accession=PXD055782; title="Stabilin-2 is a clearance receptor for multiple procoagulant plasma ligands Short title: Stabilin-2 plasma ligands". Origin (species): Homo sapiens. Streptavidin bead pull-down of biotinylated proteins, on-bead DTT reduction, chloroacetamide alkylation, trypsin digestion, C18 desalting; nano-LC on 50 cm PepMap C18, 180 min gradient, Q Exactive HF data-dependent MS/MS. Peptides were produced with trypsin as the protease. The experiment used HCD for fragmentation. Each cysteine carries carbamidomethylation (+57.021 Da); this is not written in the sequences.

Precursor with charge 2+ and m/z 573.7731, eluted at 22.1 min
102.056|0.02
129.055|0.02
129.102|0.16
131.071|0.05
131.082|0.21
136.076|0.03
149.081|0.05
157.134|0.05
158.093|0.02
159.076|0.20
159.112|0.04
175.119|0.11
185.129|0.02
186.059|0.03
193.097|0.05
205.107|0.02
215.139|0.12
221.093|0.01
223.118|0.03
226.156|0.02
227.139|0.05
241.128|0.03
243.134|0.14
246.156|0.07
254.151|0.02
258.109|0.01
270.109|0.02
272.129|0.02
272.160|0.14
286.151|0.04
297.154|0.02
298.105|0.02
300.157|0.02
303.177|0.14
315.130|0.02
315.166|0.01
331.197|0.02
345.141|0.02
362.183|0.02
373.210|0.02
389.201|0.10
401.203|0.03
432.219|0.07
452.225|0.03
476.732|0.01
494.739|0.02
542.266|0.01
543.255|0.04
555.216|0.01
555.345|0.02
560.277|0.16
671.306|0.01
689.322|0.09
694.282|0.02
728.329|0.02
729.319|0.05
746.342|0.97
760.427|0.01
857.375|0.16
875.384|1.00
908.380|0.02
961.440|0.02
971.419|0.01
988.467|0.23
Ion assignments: 175.119 is y1+ | 303.177 is y2+ | 432.219 is y3+ | 560.277 is y4+ | 689.322 is y5+ | 746.342 is y6+ | 875.384 is y7+ | 988.467 is y8+ | 494.739 is y8++ | 159.076 is b2+ | 272.160 is b3+ | 401.203 is b4+ | 158.093 is y1-NH3+ | 286.151 is y2-NH3+ | 542.266 is y4-H2O+ | 543.255 is y4-NH3+ | 671.306 is y5-H2O+ | 728.329 is y6-H2O+ | 729.319 is y6-NH3+ | 857.375 is y7-H2O+ | 254.151 is b3-H2O+ | 131.082 is a2+ | 373.210 is a4+ | 157.134 is int AI-CO | 185.129 is int AI | 215.139 is int IE-CO | 243.134 is int IE | 258.109 is int EQ | 300.157 is int IEG | 315.130 is int GEQ | 102.056 is E immonium
Best match: SAIEGEQEQR
Confidence: very high, 99%
Formula: C45H75N15O20
Precursor mass error: +0.3 ppm
Backbone bonds with an ion: 8 of 9
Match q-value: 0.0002
Protein match: Prolyl 3-hydroxylase 3 (P3H3, Q8IVL6)
Taxon: Homo sapiens